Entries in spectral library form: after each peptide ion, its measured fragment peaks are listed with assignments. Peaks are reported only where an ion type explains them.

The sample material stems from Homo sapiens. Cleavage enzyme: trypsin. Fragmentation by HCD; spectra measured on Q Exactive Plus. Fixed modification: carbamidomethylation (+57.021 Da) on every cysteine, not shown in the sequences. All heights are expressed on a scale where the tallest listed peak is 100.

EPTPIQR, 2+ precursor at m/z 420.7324
101.071;4 (immonium Q)
102.055;10 (a1)
112.087;4 (immonium R-NH3)
158.092;5 (y1-NH3)
175.119;41 (y1)
183.149;21 (PI-CO internal)
199.107;9 (a2)
209.092;21 (b2-H2O)
211.143;5 (PI internal)
227.103;2 (b2)
248.648;3 (y4-NH3++)
257.160;57 (y4++)
285.165;2 (y2-H2O)
286.151;15 (y2-NH3)
298.678;3 (y5-H2O++)
303.177;42 (y2)
307.685;3 (y5++)
310.139;6 (b3-H2O)
339.203;4 (PIQ internal)
399.235;2 (y3-NH3)
416.261;32 (y3)
496.286;9 (y4-NH3)
513.314;100 (y4)
614.361;26 (y5)
Confidence in the match: 0.99

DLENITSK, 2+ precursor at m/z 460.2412
102.055;12 (immonium E)
129.102;47 (y1-H2O)
130.086;21 (y1-NH3)
147.113;36 (y1)
201.123;100 (a2)
216.134;4 (y2-H2O)
229.118;14 (b2)
234.145;16 (y2)
335.192;23 (y3)
357.177;4 (LEN internal)
448.278;4 (y4)
562.319;12 (y5)
673.354;10 (y6-H2O)
691.361;28 (y6)
Confidence in the match: 0.99

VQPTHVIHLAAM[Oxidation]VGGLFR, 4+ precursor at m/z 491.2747
101.071;3 (immonium Q)
104.053;4 (immonium M)
110.071;37 (immonium H)
115.087;8 (AA-CO internal)
120.081;36 (immonium F)
143.081;4 (AA internal)
143.118;8 (GL-CO internal)
157.133;8 (LA-CO internal)
158.092;7 (y1-NH3)
171.113;12 (GL internal)
175.119;31 (y1)
185.128;5 (LA internal)
185.165;13 (VI-CO internal)
199.107;5 (PT internal)
200.139;6 (a2)
211.107;25 (b2-NH3)
213.159;6 (VI internal)
219.079;4 (AM[Oxidation] internal)
223.155;5 (IH-CO internal)
228.134;52 (b2)
237.134;4 (HV internal)
239.114;5 (TH internal)
251.151;8 (IH internal)
305.160;13 (y2-NH3)
322.187;15 (y2)
336.166;5 (PTH internal)
366.215;4 (b10+++)
389.891;7 (b11+++)
456.757;8 (b8++)
513.294;10 (b9++)
525.794;4 (y10++)
532.287;5 (y5-NH3)
548.815;10 (b10++)
549.314;100 (y5)
584.336;18 (b11++)
594.315;4 (y11++)
648.383;31 (y6)
657.852;5 (b12++)
685.378;16 (PTHVIH internal)
757.424;4 (b7-H2O)
795.417;4 (y7)
802.457;14 (y8-CH4SO)
866.460;7 (y8)
873.493;13 (y9-CH4SO)
937.495;7 (y9)
Confidence in the match: 0.99

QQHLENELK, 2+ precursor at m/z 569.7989
101.071;14 (a1)
102.055;18 (immonium E)
110.071;52 (immonium H)
129.102;100 (y1-H2O)
130.086;56 (y1-NH3)
147.113;85 (y1)
223.155;6 (HL-CO internal)
226.083;7 (EN-H2O internal)
239.114;24 (b2-H2O)
240.097;15 (b2-NH3)
242.186;6 (y2-H2O)
244.093;8 (EN internal)
251.150;16 (HL internal)
257.124;6 (b2)
260.197;45 (y2)
366.674;10 (b6-H2O++)
371.229;6 (y3-H2O)
373.135;5 (ENE internal)
376.173;13 (b3-H2O)
377.156;38 (b3-NH3)
394.183;6 (b3)
431.196;20 (b7-H2O++)
441.737;19 (y7++)
489.257;7 (b4-H2O)
490.240;17 (b4-NH3)
503.283;15 (y4)
560.791;30 (p-H2O++)
561.288;35 (p-NH3++)
618.299;8 (b5-H2O)
619.284;16 (b5-NH3)
632.325;24 (y5)
732.342;8 (b6-H2O)
733.328;19 (b6-NH3)
745.408;30 (y6)
750.360;5 (b6)
861.385;25 (b7-H2O)
862.373;37 (b7-NH3)
879.399;6 (b7)
882.469;33 (y7)
Confidence in the match: 0.99